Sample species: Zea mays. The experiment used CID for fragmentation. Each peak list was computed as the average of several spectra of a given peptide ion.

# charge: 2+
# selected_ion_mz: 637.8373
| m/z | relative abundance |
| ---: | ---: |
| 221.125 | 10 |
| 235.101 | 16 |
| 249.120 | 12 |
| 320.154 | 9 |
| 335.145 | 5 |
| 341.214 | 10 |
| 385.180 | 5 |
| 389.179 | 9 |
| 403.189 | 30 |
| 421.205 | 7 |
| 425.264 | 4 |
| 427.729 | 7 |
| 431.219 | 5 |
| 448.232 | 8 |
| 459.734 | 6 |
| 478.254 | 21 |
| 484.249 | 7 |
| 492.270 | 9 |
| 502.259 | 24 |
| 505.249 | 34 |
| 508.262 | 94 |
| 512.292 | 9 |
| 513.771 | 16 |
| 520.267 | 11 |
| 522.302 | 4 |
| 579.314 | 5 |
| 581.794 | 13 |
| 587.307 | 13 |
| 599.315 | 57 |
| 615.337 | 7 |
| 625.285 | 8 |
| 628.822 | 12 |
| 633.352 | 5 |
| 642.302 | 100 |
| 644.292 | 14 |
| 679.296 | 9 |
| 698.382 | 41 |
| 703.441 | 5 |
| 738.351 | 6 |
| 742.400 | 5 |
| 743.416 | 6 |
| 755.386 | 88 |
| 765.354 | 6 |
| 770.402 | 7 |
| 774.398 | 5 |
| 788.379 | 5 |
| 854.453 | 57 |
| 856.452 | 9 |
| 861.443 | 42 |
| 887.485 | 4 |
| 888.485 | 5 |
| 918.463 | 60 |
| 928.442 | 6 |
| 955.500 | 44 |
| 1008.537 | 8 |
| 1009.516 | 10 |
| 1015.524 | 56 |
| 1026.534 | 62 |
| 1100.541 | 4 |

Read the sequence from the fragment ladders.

Precursor: m/z 637.8373; charge: 2+; neutral mass: 1273.660 Da.

y ions read from the C-terminal end; the starting point is water plus a proton (19.018):
y(n) 335.145: +316.127 = a gap, left open
y(n) 448.232: +113.087 = L/I
y(n) 505.249: +57.017 = G
y(n) 642.302: +137.053 = H
y(n) 755.386: +113.084 = L/I
y(n) 854.453: +99.067 = V
y(n) 955.500: +101.047 = T
y(n) 1026.534: +71.034 = A
MH+ - last y ion: 248.13 = perhaps F + T (order unknown)

b series from the N-terminal end, starting value H+ (1.007):
b2 249.120: +248.113 = perhaps F + T (order unknown)
b3 320.154: +71.034 = A
b4 421.205: +101.051 = T
b5 520.267: +99.062 = V
b6 633.352: +113.085 = L/I
b7 770.402: +137.050 = H
b(n) 1100.541: +330.139 = a gap, left open
From the final b ion to the whole peptide (MH+ minus water): 156.12 = R

The complement of y 335.145 lies 160.01 from b 1100.541: perhaps C + G (order unknown)

Putting the steps together: [248.113]ATVLHGL[160.01]R. This is not a full sequence. L stands for leucine or isoleucine, which have the same mass.

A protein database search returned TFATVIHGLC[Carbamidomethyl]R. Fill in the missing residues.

TF accounts for the 248.113 gap (calc. 248.116).
C[Carbamidomethyl] accounts for the 160.01 gap (calc. 160.031).
Peptide mass: 1273.660 Da (calculated).

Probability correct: 0.99
Matched peaks: 642.302 y5, 755.386 y6, 1026.534 y9, 854.453 y7, 955.500 y8, 505.249 y4, 403.189 b4-H2O, 502.259 b5-H2O, 478.254 y8^2+, 513.771 y9^2+, 587.307 y10^2+, 249.120 b2, 628.822 parent-H2O^2+, 520.267 b5, 1009.516 y9-NH3, 221.125 a2, 320.154 b3, 492.270 a5, 448.232 y3, 1008.537 y9-H2O, 625.285 y5-NH3, 421.205 b4, 615.337 b6-H2O, 770.402 b7, 427.729 y7^2+, 738.351 y6-NH3, 633.352 b6, 335.145 y2, 1100.541 b10